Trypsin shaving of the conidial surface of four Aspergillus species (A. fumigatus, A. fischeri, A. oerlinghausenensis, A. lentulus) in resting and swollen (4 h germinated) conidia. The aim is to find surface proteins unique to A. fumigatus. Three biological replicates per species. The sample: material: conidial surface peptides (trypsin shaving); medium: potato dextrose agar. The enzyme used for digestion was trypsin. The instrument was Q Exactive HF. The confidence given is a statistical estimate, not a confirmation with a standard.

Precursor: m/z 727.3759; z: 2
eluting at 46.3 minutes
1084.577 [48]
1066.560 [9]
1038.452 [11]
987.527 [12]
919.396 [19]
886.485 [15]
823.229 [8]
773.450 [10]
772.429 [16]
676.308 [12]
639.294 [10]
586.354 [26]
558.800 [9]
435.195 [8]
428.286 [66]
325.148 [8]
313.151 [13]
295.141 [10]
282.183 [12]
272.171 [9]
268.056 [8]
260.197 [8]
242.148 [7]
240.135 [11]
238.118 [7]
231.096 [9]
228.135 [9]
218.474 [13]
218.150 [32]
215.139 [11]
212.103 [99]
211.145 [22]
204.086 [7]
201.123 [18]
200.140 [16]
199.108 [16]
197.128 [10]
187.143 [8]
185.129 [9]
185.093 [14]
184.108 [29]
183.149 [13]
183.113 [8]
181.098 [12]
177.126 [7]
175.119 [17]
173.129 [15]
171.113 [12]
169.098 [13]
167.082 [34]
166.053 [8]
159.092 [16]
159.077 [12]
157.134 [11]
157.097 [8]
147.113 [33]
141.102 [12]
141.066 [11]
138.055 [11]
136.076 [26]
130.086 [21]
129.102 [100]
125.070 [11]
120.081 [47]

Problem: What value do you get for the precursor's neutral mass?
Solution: The value is 1452.737 Da, the product of (m/z − 1.00728) and 2.

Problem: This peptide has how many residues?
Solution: Its length is 14 residues.

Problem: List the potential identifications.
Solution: GTPNPTNWGTPLAK
Estimated probability: 0.99

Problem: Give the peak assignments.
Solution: y1-H2O (129.102) | y1-NH3 (130.086) | b2-H2O (141.066) | y1 (147.113) | b2 (159.077) | immonium W (159.092) | y2-H2O (200.140) | y2-NH3 (201.123) | y2 (218.150) | a3 (228.135) | b3-H2O (238.118) | internal PLA (282.183) | internal TPN-H2O (295.141) | internal TPN (313.151) | y4 (428.286) | y6 (586.354) | y7 (772.429) | y8 (886.485) | y9 (987.527) | y10-H2O (1066.560) | y10 (1084.577)

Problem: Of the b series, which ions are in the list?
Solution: b2.